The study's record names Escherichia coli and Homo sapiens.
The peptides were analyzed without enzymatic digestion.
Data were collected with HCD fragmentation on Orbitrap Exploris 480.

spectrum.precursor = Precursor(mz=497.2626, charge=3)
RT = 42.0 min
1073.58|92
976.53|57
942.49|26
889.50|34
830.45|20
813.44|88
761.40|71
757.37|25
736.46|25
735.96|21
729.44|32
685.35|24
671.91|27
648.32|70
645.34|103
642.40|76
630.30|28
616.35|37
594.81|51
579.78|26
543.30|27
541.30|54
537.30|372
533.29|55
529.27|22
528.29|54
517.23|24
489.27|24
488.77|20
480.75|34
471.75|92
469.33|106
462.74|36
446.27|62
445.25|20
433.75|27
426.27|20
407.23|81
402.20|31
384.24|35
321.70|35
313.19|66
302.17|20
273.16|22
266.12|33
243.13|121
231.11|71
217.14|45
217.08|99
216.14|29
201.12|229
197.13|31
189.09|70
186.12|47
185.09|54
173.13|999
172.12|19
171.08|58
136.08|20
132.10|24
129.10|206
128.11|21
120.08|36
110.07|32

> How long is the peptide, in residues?
14 residues in total.

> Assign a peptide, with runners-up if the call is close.
SLTDPSKLDSGKEL
Probability: 99%

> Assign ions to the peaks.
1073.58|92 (y10)
976.53|57 (y9)
942.49|26 (?)
889.50|34 (y8)
830.45|20 (?)
813.44|88 (?)
761.40|71 (y7)
757.37|25 (?)
736.46|25 (?)
735.96|21 (?)
729.44|32 (?)
685.35|24 (?)
671.91|27 (?)
648.32|70 (y6)
645.34|103 (y12^2)
642.40|76 (?)
630.30|28 (y6-18)
616.35|37 (?)
594.81|51 (y11^2)
579.78|26 (?)
543.30|27 (?)
541.30|54 (int PSKLD)
537.30|372 (y10^2)
533.29|55 (y5)
529.27|22 (?)
528.29|54 (y10-18^2)
517.23|24 (?)
489.27|24 (y9^2 iso1)
488.77|20 (y9^2)
480.75|34 (?)
471.75|92 (?)
469.33|106 (?)
462.74|36 (?)
446.27|62 (?)
445.25|20 (y8^2)
433.75|27 (?)
426.27|20 (int PSKL)
407.23|81 (?)
402.20|31 (int SGKE)
384.24|35 (?)
321.70|35 (?)
313.19|66 (int PSK)
302.17|20 (b3)
273.16|22 (int SGK)
266.12|33 (?)
243.13|121 (y2-18)
231.11|71 (?)
217.14|45 (?)
217.08|99 (int TD)
216.14|29 (int SK)
201.12|229 (b2)
197.13|31 (?)
189.09|70 (int TD-28)
186.12|47 (int GK)
185.09|54 (int PS)
173.13|999 (a2)
172.12|19 (?)
171.08|58 (?)
136.08|20 (?)
132.10|24 (y1)
129.10|206 (?)
128.11|21 (?)
120.08|36 (?)
110.07|32 (?)

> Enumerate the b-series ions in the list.
b2 and b3.